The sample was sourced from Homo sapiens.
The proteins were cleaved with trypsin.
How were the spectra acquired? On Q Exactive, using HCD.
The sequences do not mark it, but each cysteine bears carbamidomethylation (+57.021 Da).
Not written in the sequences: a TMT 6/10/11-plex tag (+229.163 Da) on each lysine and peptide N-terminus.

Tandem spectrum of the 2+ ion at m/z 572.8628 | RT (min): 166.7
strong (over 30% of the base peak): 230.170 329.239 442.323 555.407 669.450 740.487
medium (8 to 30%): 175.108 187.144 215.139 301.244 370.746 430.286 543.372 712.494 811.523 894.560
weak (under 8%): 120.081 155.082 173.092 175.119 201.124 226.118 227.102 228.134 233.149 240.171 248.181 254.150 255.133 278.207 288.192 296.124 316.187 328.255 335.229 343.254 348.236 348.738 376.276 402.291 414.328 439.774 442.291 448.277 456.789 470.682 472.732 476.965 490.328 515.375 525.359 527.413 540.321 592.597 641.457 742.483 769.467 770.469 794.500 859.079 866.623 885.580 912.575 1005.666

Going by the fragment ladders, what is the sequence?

The precursor's neutral mass is 1143.711 Da, given m/z 572.8628 and charge 2+.

b ladder as read from the N-terminus, with a proton (1.007) as the base:
b1 329.239: +328.232 = V with the terminal +229.16
b2 442.323: +113.084 = L/I
b3 555.407: +113.084 = L/I
b4 669.450: +114.043 = N
b5 740.487: +71.037 = A
b6 811.523: +71.036 = A
b7 912.575: +101.052 = T
MH+ minus water minus the last b ion: 214.13 = a gap that fits L/I + T (order open)

That gives VLLNAAT{214.13}; these steps do not settle the rest. L is written for L/I.

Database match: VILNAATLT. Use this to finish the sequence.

- LT: calculated 214.132, observed 214.13
Its calculated mass is 1143.707 Da, and the precursor gives 1143.711.

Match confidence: 99%
Peak assignments:
int(AT-H2O)	155.082
int(AT)	173.092
y2-H2O	215.139
int(LN)	228.134
intact tag	230.170
y2	233.149
a1	301.244
y3-H2O	316.187
b1	329.239
a2	414.328
b2	442.323
a3	527.413
b3	555.407
a4	641.457
b4	669.450
a5	712.494
b5	740.487
b6-NH3	794.500
b6	811.523
b7-H2O	894.560
b7	912.575